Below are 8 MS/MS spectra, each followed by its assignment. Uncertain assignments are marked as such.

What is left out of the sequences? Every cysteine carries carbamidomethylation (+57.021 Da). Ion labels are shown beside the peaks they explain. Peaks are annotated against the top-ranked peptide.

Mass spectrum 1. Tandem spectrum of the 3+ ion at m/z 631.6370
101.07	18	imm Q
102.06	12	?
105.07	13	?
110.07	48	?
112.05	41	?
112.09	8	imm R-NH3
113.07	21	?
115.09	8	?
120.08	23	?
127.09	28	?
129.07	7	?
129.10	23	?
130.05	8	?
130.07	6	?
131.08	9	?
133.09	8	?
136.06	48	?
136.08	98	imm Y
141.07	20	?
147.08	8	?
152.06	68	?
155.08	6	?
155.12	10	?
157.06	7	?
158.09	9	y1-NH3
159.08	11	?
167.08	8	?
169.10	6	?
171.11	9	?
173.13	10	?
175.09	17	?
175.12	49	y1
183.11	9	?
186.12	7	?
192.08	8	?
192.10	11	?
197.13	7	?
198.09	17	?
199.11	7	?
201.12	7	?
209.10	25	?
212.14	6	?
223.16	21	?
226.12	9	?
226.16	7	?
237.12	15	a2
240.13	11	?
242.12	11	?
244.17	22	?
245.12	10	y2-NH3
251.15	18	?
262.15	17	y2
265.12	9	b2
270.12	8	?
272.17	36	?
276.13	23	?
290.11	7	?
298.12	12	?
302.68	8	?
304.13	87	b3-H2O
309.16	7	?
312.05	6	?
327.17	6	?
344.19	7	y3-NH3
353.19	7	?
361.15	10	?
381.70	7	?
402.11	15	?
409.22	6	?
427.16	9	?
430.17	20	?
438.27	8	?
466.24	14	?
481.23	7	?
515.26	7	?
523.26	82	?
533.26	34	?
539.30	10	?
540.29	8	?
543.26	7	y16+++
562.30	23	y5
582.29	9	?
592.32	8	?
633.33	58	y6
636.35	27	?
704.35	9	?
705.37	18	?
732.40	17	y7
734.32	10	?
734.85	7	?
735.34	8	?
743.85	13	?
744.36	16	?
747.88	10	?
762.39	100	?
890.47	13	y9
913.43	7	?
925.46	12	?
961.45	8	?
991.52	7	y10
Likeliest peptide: YTGKGS[Phospho]QVTGTVASNVSR via the M+1 peak (75%); or YTGKGSQVT[Phospho]GTVASNVSR via the M+1 peak (5%)

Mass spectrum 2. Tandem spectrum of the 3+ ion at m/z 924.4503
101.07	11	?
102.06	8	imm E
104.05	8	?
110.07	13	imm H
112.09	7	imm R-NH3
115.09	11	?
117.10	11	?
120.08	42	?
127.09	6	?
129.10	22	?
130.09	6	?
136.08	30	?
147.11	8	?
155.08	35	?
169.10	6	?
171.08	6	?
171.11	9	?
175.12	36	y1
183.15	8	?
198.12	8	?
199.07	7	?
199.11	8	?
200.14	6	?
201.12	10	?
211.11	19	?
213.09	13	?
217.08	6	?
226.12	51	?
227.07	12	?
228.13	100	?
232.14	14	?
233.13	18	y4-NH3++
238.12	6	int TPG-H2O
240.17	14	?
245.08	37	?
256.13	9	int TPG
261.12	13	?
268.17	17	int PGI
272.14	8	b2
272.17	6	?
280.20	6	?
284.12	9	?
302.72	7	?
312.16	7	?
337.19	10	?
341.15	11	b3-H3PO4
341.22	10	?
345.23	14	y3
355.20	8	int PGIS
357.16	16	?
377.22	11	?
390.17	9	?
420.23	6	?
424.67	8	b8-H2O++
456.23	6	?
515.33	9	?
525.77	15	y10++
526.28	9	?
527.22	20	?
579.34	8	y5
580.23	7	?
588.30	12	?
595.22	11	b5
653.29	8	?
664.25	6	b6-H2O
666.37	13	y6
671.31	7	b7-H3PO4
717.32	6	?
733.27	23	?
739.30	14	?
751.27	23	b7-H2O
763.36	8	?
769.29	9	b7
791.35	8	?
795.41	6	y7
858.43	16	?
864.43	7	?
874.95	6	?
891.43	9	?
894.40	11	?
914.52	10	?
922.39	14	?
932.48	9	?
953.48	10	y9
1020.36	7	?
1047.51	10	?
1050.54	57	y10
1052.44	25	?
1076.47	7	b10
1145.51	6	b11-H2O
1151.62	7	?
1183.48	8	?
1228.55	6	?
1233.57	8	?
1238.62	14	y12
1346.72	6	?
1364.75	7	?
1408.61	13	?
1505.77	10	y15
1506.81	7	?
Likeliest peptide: RDS[Phospho]GVSSPPISTPGISTPGTESPHGLR via the M+2 peak (90%); or RDSGVSS[Phospho]PPISTPGISTPGTESPHGLR via the M+2 peak (5%)
Modified residues: phosphorylation on S3; Calculated monoisotopic mass: 2768.3131 Da; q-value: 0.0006

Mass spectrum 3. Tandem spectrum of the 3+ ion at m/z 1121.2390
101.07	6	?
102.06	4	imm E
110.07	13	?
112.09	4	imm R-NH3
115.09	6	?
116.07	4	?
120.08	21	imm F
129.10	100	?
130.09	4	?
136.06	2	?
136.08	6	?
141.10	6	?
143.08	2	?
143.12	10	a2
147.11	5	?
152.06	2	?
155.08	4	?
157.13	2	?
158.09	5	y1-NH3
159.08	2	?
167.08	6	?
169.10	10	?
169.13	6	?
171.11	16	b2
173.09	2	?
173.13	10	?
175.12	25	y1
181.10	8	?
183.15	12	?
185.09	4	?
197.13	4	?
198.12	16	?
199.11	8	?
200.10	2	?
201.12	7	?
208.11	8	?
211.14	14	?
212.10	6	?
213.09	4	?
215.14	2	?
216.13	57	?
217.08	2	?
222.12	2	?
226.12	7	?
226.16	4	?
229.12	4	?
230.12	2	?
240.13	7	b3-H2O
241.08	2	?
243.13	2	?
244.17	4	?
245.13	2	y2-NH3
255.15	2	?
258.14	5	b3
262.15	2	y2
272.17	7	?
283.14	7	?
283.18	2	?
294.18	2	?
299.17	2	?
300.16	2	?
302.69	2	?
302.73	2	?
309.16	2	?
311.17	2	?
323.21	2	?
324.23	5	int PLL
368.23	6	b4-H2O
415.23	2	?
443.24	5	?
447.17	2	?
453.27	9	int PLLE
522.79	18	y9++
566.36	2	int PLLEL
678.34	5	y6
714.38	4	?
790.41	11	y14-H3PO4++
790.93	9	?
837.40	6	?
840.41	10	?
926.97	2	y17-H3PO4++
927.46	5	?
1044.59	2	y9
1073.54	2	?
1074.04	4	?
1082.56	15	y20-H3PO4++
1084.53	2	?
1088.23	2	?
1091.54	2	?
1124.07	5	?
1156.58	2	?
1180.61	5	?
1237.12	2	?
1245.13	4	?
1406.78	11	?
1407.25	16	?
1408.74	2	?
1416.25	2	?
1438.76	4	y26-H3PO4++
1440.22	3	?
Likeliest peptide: GLSKPLLELM[Oxidation]PTLGTDAFTFS[Phospho]PIRESTVSR via the M+2 peak (70%); or GLSKPLLELM[Oxidation]PTLGTDAFT[Phospho]FSPIRESTVSR via the M+2 peak (10%)

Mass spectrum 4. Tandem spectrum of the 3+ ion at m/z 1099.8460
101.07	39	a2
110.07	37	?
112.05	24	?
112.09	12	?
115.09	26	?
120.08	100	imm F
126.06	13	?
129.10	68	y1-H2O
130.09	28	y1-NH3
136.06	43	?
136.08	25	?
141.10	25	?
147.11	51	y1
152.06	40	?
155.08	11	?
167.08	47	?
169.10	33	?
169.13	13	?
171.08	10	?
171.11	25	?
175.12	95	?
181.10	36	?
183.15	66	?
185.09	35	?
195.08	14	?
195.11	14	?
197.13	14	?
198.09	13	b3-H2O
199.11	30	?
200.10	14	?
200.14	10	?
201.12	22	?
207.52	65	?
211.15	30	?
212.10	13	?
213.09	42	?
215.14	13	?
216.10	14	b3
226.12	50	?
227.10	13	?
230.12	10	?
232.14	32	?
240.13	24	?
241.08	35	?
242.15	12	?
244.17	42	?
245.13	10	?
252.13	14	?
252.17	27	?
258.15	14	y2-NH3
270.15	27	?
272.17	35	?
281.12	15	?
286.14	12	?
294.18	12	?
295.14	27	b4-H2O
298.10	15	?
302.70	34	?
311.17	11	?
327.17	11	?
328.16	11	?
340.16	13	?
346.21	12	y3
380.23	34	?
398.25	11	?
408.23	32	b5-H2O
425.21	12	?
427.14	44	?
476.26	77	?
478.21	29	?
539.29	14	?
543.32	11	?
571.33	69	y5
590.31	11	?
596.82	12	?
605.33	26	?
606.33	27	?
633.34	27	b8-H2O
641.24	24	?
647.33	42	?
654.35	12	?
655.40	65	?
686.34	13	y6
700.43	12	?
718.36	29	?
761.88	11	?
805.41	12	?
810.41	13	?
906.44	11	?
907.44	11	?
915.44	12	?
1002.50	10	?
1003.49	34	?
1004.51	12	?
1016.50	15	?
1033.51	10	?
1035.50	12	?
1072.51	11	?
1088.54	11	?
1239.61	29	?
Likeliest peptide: GASPIPGAPADLSAGSFLQAQLAT[Phospho]T[Phospho]QDPQAQK via the M+1 peak (25%); or GAS[Phospho]PIPGAPADLS[Phospho]AGSFLQAQLATTQDPQAQK via the M+1 peak (15%); or GASPIPGAPADLS[Phospho]AGS[Phospho]FLQAQLATTQDPQAQK via the M+1 peak (5%); or GAS[Phospho]PIPGAPADLSAGS[Phospho]FLQAQLATTQDPQAQK via the M+1 peak (5%)

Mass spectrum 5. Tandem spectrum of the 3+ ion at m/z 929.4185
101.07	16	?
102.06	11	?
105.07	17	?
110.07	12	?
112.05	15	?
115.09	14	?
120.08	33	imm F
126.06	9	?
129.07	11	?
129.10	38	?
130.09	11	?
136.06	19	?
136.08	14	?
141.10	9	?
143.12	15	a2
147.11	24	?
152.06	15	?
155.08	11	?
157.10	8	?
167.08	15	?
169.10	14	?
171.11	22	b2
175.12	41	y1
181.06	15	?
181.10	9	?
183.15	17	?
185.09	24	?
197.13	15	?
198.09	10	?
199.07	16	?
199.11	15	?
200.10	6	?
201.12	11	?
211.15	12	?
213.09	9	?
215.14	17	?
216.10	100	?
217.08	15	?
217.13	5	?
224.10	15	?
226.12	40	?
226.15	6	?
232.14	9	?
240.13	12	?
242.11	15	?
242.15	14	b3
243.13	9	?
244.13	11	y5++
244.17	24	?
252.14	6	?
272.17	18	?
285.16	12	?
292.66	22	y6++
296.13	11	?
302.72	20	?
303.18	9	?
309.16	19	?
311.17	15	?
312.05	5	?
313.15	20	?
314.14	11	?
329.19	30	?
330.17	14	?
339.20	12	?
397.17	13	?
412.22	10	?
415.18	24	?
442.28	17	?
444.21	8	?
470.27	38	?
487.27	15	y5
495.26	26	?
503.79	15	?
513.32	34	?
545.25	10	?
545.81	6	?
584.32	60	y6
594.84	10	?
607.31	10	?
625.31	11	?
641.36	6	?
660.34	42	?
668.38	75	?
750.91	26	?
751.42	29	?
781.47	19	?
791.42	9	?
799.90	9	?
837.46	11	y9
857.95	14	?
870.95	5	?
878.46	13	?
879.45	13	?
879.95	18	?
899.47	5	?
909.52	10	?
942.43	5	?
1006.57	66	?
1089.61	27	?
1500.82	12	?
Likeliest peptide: LGAVSGGSGWAFGSGM[Oxidation]PMGGS[Phospho]PGVPPGSAR via the M+2 peak (30%); or LGAVS[Phospho]GGSGWAFGSGM[Oxidation]PMGGSPGVPPGSAR via the M+2 peak (5%); or LGAVSGGS[Phospho]GWAFGSGMPM[Oxidation]GGSPGVPPGSAR via the M+2 peak (5%)

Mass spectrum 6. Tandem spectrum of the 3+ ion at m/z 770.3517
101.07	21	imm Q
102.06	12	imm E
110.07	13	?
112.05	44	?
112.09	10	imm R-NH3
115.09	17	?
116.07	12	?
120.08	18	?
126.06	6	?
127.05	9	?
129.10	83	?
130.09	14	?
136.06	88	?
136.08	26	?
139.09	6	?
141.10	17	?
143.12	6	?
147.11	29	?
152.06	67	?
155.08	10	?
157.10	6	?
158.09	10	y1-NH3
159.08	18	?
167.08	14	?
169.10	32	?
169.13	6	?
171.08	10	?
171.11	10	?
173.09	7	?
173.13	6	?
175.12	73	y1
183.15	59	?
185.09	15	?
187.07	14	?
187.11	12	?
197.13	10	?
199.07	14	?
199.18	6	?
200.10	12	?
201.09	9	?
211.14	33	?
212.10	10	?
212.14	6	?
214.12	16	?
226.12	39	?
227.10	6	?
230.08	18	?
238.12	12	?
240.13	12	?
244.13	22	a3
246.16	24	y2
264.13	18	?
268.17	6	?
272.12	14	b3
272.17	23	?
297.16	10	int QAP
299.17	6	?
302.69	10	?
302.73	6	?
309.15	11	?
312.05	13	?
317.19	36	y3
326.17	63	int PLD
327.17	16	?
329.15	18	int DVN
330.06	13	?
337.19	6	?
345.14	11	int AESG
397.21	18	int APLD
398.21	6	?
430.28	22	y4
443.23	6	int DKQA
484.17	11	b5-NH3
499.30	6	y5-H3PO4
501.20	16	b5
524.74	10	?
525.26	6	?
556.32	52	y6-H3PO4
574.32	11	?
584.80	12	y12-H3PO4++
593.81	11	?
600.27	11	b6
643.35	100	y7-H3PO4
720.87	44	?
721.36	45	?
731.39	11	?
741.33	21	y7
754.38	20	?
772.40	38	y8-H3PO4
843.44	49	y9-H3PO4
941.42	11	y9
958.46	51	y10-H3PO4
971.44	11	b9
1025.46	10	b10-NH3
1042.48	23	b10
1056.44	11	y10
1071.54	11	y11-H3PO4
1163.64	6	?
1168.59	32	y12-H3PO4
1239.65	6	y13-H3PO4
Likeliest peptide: GDVNDVDKQAPLDAESGS[Phospho]IAAR via the M+1 peak (98%)
Modified residues: phosphorylation on S18; Calculated monoisotopic mass: 2307.0380 Da

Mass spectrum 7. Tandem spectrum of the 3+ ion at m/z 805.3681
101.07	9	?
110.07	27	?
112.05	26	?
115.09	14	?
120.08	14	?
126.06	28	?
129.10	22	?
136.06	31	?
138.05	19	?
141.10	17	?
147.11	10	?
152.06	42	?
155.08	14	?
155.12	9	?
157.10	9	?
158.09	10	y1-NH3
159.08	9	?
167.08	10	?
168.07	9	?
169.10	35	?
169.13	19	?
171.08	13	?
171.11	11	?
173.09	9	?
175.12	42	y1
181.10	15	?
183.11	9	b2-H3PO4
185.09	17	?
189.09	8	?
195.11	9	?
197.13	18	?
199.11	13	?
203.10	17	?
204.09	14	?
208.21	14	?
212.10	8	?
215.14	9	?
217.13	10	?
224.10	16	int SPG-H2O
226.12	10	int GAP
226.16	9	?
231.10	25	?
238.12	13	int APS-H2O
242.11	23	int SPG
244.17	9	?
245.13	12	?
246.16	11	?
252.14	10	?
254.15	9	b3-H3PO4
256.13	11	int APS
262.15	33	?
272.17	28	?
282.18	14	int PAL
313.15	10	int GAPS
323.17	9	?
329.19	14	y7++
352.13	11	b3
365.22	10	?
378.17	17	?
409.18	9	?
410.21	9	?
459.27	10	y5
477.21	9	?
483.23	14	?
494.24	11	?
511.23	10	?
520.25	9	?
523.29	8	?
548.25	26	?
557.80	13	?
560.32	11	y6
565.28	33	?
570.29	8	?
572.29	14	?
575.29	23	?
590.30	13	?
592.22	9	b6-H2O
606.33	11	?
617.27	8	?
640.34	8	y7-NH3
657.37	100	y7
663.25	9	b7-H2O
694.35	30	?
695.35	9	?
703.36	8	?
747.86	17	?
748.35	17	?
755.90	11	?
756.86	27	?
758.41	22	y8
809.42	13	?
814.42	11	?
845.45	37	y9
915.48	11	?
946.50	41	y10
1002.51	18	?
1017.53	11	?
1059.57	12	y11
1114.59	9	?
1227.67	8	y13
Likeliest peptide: S[Phospho]LASNGAPSPGS[Phospho]PALTSTPTGGLGR via the M+1 peak (30%); or S[Phospho]LASNGAPS[Phospho]PGSPALTSTPTGGLGR via the M+1 peak (30%); or S[Phospho]LAS[Phospho]NGAPSPGSPALTSTPTGGLGR via the M+1 peak (25%)

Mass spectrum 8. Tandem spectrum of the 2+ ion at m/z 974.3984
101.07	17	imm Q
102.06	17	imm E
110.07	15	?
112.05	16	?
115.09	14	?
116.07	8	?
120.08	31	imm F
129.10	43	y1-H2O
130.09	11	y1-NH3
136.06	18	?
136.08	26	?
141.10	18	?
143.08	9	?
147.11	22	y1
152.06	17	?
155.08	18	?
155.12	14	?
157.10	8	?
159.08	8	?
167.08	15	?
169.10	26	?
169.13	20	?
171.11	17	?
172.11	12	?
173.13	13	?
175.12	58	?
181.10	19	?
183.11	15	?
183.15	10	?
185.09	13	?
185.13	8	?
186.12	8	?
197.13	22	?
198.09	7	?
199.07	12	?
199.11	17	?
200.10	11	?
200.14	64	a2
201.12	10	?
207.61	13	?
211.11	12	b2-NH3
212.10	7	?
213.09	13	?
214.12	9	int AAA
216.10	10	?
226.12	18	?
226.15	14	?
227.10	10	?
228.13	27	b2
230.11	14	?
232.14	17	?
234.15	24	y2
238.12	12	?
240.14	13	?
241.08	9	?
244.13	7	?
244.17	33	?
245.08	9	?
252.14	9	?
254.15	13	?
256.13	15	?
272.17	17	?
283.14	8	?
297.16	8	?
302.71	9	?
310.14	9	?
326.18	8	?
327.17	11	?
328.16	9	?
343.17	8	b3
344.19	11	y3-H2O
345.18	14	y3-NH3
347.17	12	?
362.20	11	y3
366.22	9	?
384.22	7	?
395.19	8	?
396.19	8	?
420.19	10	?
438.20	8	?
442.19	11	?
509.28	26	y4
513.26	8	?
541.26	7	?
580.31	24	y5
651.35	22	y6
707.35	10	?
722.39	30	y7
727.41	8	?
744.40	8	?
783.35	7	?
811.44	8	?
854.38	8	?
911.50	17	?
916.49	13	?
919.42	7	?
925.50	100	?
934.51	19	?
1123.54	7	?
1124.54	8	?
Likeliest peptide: NLDDDS[Phospho]EDEIAAAFQSK (99%)
Modified residues: phosphorylation on S6; Calculated monoisotopic mass: 1946.7783 Da; Precursor mass error: +2.0 ppm; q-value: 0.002; Specificity: one end was not made by the enzyme

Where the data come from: Origin (species): Neurospora crassa. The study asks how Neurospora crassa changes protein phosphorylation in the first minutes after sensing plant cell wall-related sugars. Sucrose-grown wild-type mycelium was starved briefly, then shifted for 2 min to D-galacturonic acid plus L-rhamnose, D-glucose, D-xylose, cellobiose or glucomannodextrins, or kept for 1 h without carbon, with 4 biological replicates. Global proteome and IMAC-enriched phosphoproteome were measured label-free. Protease: trypsin. Instrument: Q Exactive.